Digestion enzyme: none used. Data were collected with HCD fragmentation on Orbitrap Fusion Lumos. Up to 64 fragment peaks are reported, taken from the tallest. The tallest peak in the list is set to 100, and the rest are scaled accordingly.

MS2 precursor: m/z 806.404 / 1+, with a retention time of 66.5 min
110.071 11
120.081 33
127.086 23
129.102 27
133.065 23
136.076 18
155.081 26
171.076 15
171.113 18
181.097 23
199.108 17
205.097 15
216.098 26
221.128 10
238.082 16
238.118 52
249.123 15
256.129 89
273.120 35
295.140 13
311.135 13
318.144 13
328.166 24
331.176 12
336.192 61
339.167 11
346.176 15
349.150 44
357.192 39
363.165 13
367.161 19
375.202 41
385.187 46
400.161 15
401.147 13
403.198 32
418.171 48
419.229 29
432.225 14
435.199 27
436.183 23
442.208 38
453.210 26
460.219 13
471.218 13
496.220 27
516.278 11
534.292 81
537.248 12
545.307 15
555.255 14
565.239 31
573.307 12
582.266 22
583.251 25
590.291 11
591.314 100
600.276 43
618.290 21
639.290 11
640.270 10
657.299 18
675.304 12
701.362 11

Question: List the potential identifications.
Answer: SQGPTFGI
Reliability: 99%

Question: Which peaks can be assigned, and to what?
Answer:
mz,ion
120.08,immonium F
171.11,y2-H2O
216.10,b2
238.12,internal GPT-H2O
256.13,internal GPT
273.12,b3
328.17,internal PTF-H2O
336.19,y3
346.18,internal PTF
403.20,internal GPTF
419.23,y4-H2O
453.21,b5-H2O
471.22,b5
516.28,y5-H2O
534.29,y5
573.31,y6-H2O
590.29,a6
591.31,y6
600.28,b6-H2O
618.29,b6
657.30,b7-H2O
675.30,b7
701.36,y7-H2O